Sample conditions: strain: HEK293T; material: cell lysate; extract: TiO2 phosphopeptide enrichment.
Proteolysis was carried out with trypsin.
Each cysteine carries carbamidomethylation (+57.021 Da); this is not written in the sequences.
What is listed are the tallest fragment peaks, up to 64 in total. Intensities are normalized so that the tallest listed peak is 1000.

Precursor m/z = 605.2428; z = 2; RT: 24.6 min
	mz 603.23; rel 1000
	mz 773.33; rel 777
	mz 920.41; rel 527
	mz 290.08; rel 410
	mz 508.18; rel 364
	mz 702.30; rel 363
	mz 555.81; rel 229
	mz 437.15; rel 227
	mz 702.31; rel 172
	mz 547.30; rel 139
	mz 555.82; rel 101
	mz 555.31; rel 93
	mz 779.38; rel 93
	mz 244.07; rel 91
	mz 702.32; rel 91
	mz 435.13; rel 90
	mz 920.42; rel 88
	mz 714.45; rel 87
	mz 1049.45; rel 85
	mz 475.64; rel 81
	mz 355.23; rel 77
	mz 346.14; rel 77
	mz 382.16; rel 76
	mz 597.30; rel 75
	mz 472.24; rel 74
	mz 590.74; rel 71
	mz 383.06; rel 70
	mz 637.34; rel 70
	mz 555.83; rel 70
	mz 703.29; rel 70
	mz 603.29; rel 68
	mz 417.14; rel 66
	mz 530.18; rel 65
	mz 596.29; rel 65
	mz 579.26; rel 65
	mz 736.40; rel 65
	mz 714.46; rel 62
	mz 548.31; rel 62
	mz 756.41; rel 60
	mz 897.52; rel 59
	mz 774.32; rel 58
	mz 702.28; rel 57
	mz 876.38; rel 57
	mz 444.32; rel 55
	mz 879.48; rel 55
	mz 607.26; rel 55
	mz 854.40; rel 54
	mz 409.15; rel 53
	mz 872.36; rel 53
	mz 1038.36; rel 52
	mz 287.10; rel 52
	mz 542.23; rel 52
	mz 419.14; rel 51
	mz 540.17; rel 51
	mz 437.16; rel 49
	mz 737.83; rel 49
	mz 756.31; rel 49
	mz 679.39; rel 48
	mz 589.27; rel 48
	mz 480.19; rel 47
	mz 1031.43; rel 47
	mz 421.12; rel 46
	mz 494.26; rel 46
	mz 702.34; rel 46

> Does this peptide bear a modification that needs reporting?
Reportable modification: yes; phosphorylation on Y7.

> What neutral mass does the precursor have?
1208.471 Da; that is (m/z − 1.00728) times 2.

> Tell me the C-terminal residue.
Arginine, symbol R.

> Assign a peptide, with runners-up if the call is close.
* CEFAVGY[+79.9663]QR	0.99

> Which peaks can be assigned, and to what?
290.08 b2, 409.15 a3, 419.14 b3-H2O, 437.15 b3, 480.19 a4, 508.18 b4, 603.23 y4, 607.26 b5, 702.30 y5, 756.31 y6-NH3, 773.33 y6, 920.41 y7, 1031.43 y8-H2O, 1049.45 y8

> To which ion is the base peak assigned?
The ion at m/z 603.23 is y4, corresponding to the last 4 residues (GYQR), charge 1+.